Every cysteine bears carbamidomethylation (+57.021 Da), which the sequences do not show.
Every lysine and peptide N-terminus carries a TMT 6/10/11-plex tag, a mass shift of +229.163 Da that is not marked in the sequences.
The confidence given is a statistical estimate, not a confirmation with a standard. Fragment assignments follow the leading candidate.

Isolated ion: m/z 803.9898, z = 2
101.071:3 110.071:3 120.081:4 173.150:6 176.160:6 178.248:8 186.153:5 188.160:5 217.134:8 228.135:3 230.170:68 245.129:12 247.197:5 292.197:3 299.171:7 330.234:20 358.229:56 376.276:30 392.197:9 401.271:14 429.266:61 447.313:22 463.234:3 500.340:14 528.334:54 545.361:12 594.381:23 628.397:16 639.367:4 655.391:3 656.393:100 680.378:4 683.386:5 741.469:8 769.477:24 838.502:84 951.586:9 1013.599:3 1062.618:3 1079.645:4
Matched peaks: 376.276 (y1); 447.313 (y2); 594.381 (y3); 838.502 (y5); 951.586 (y6); 1079.645 (y7); 358.229 (b1); 429.266 (b2); 528.334 (b3); 656.393 (b4); 769.477 (b5); 1013.599 (b7); 1062.618 (y7-NH3); 639.367 (b4-NH3); 330.234 (a1); 401.271 (a2); 500.340 (a3); 628.397 (a4); 217.134 (PF-CO internal); 228.135 (VQ internal); 245.129 (PF internal); 299.171 (AVQ internal); 392.197 (PFF internal); 463.234 (PFFA internal); 101.071 (Imm-Q); 120.081 (Imm-F); 230.170 (whole tag)
Leading candidate: QAVQIPFFAK
Conf.: very high, 99%
Modifications: only the fixed ones
Formula: C72[13C]8H125N15[15N]2O17
Precursor error: +0.1 ppm
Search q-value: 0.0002
Source protein: Dihydropyrimidine dehydrogenase [NADP(+)] (DPYD, Q12882)
Position in protein: 700-709
Protein's organism: Homo sapiens

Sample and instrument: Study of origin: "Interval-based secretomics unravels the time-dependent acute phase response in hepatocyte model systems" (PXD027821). The sample was obtained from Homo sapiens. Conditions of this sample: material: secretome (cell culture supernatant). Proteins were subjected to digestion with trypsin. Analysis was carried out on Q Exactive.